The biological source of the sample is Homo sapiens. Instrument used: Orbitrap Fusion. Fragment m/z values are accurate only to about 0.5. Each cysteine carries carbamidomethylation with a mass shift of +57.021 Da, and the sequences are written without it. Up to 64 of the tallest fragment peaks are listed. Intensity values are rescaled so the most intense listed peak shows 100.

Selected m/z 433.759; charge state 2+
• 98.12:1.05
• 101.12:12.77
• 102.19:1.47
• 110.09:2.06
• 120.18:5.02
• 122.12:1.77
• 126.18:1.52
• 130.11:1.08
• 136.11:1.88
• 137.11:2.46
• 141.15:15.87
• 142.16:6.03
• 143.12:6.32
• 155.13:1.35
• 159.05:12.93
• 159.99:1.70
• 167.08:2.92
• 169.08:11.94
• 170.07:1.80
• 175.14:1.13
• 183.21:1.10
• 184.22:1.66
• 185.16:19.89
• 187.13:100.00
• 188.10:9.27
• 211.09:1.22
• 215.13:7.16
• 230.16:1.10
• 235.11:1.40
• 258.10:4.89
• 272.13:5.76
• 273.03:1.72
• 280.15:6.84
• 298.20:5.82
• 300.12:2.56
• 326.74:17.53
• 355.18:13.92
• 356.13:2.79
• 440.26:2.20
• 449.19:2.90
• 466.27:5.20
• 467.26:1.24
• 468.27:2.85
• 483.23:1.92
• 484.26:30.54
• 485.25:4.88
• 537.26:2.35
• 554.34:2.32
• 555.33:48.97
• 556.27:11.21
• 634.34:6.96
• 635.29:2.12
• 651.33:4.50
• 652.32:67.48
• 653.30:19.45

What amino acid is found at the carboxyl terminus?
R (arginine).

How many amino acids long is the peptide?
Number of residues: 7.

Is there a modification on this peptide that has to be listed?
Yes, it bears a heavy SILAC label on R7.

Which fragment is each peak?
y1	185.16
y2	298.20
y3	484.26
y4	555.33
y5	652.32
y5++	326.74
b2	215.13
y1-H2O	167.08
y2-H2O	280.15
y3-H2O	466.27
y5-H2O	634.34
a2	187.13
a4	355.18
W immonium	159.05
y3 isotope	485.25
y4 isotope	556.27
y5 isotope	653.30

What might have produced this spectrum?
* TLPAWIR[+10.0083] - confident, 99%